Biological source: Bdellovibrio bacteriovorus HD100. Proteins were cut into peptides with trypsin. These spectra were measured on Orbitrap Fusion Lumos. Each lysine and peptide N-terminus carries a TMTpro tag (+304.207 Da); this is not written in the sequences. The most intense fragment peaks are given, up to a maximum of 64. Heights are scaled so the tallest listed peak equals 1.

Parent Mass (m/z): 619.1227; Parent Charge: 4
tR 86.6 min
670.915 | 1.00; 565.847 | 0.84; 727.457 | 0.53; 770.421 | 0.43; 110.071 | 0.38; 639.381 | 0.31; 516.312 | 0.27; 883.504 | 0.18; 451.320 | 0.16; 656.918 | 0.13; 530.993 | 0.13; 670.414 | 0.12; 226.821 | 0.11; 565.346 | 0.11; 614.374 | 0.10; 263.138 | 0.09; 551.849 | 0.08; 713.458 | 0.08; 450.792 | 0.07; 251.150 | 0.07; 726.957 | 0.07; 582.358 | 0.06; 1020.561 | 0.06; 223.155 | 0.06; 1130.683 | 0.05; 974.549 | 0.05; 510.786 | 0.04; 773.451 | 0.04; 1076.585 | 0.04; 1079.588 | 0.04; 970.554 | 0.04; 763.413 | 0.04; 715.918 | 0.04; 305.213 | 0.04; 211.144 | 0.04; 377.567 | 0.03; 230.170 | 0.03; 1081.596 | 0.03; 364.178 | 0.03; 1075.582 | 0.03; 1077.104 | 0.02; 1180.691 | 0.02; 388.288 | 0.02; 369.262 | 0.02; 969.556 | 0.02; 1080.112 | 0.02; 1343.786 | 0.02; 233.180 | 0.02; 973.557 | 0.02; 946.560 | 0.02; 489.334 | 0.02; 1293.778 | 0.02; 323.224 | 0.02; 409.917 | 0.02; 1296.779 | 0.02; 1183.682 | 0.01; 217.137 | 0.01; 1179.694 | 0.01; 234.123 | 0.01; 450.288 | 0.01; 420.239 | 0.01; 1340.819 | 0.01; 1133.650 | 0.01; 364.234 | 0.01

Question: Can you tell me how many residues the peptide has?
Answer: 13 residues in total.

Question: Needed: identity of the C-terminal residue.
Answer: That is lysine (K).

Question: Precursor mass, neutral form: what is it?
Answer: 2472.462 Da, calculated as (m/z − 1.00728) × 4.

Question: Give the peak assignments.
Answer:
m/z 451.320: y1 +K
m/z 582.358: y2 +M
m/z 639.381: y3 +G
m/z 770.421: y4 +M
m/z 883.504: y5 +L
m/z 1020.561: y6 +H
m/z 510.786: y6++
m/z 1133.650: y7 +I
m/z 1343.786: y9 +PL
m/z 369.262: b1++ +K
m/z 450.792: b2++ +Y
m/z 516.312: b3++ +M
m/z 1130.683: b4 +V
m/z 565.847: b4++
m/z 614.374: b5++ +P
m/z 1340.819: b6 +L
m/z 670.915: b6++
m/z 727.457: b7++ +I
m/z 530.993: b8+++ +H
m/z 946.560: b11++ +LMG
m/z 211.144: internal-PL
m/z 223.155: internal-IH-CO
m/z 251.150: internal-IH
m/z 364.234: internal-LIH
m/z 110.071: imm(H)
m/z 305.213: whole tag

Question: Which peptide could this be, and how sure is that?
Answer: KYMVPLIHLMGMK
P(correct): 99%

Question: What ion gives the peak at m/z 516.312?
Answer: The identity of the m/z 516.312 peak is b3++: the first 3 residues (KYM), charge 2+.

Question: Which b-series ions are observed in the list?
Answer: b1, b2, b3, b4, b5, b6, b7, b8 and b11.